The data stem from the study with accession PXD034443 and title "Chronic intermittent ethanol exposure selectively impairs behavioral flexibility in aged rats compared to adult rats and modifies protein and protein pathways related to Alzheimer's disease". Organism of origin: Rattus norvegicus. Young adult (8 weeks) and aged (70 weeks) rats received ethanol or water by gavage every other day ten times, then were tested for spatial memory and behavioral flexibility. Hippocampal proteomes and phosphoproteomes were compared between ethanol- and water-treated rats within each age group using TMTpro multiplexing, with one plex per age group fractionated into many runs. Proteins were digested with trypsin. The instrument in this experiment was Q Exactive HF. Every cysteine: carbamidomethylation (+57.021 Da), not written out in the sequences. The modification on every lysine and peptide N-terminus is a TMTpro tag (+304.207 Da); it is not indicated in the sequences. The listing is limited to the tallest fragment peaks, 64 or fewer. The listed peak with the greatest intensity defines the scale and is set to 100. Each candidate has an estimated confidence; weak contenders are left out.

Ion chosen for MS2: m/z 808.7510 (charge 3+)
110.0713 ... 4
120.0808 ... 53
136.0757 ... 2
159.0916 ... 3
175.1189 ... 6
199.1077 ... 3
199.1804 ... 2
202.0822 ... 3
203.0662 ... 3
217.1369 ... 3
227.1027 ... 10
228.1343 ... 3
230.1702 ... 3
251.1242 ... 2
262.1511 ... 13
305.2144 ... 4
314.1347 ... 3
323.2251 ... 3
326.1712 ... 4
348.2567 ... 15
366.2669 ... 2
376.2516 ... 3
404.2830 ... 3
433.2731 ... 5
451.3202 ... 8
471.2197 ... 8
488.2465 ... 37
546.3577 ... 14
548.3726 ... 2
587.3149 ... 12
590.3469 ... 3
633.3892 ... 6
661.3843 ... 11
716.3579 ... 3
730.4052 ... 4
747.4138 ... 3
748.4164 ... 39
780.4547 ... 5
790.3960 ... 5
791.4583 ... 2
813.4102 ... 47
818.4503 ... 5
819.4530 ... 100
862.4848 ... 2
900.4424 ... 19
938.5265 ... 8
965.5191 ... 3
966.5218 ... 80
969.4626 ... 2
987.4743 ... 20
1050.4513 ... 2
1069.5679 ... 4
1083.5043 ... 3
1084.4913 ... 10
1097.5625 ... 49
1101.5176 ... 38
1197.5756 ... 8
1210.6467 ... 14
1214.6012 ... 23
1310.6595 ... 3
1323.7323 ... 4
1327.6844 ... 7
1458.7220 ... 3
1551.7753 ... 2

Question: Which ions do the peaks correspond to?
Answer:
175.12	y(1)
262.15	y(2)
488.25	y(4)
587.31	y(5)
716.36	y(6)
813.41	y(7)
900.44	y(8)
987.47	y(9)
1101.52	y(10)
1214.60	y(11)
1327.68	y(12)
1458.72	y(13)
376.25	b(1)
433.27	b(2)
546.36	b(3)
633.39	b(4)
748.42	b(5)
819.45	b(6)
966.52	b(7)
1097.56	b(8)
1210.65	b(9)
1323.73	b(10)
471.22	y(4)-NH3
969.46	y(9)-H2O
1083.50	y(10)-H2O
1084.49	y(10)-NH3
1197.58	y(11)-NH3
1310.66	y(12)-NH3
730.41	b(5)-H2O
348.26	a(1)
791.46	a(6)
938.53	a(7)
1069.57	a(8)
199.11	PE-CO internal
202.08	NS internal
203.07	SD internal
227.10	PE internal
228.13	LN internal
314.13	SPE internal
326.17	PEV internal
120.08	imm. F
305.21	intact tag

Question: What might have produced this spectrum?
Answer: AGLSDAFMILNSSPEVPESR
Match probability: 0.99

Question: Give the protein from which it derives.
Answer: Plexin domain containing 1 (Plxdc1, D3ZEE4), residues 332 to 351.

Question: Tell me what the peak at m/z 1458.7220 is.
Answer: The peak at m/z 1458.7220 is assigned to y(13), which represents the last 13 residues (MILNSSPEVPESR), charge 1+.

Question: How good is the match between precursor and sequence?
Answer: Using the theoretical m/z of 808.7515, one obtains an error of -0.6 ppm.

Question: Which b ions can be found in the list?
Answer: b1, b2, b3, b4, b5, b6, b7, b8, b9 and b10.